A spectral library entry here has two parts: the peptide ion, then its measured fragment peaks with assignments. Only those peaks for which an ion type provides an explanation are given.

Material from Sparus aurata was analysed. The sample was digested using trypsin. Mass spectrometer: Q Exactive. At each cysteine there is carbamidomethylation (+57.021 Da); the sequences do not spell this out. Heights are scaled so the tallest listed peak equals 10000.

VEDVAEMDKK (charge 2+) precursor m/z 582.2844
```
201.124 / 10000 a2,
344.145 / 6172 b3,
229.118 / 6099 b2,
935.450 / 4622 y8,
721.355 / 4558 y6,
275.208 / 4314 y2,
129.103 / 3093 y1-H2O,
84.081 / 2224 imm(K-NH3),
102.055 / 2021 imm(E),
820.424 / 1792 y7,
521.275 / 1576 y4,
415.183 / 1519 internal EDVA,
147.113 / 1478 y1,
650.319 / 1445 y5,
187.108 / 1416 internal DV-CO,
245.077 / 1242 internal ED,
415.219 / 1197 a4,
390.235 / 1025 y3,
244.130 / 996 internal DK,
1064.489 / 996 y9,
201.087 / 980 internal AE,
130.087 / 964 y1-NH3,
84.045 / 930 imm(E-H2O),
447.154 / 886 internal AEMD,
523.745 / 863 y9-H2O 2+,
375.170 / 741 internal MDK,
215.103 / 653 internal DV,
286.140 / 624 internal DVA,
257.197 / 611 y2-H2O,
326.134 / 605 b3-H2O,
532.753 / 529 y9 2+,
171.113 / 507 internal VA,
468.229 / 481 y8 2+,
632.307 / 352 y5-H2O,
703.343 / 348 y6-H2O,
443.214 / 323 b4,
143.118 / 310 internal VA-CO,
1046.474 / 294 y9-H2O,
361.182 / 283 y6 2+
```
Confidence: 99%

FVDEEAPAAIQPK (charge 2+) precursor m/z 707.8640
```
120.081 / 10000 imm(F),
219.149 / 7085 a2,
724.433 / 5645 y7,
374.118 / 2483 internal DEE,
245.077 / 2473 internal DE,
240.133 / 2399 internal APA,
1168.577 / 2062 y11,
244.165 / 1862 y2,
795.469 / 1816 y8,
362.170 / 1660 b3,
355.197 / 1357 y3-NH3,
481.276 / 1244 internal PAAIQ,
924.512 / 1226 y9,
354.213 / 1119 y3-H2O,
247.143 / 945 b2,
445.156 / 851 internal DEEA,
129.102 / 773 y1-H2O,
353.218 / 773 internal PAAI,
491.208 / 578 b4
```
Confidence: 99%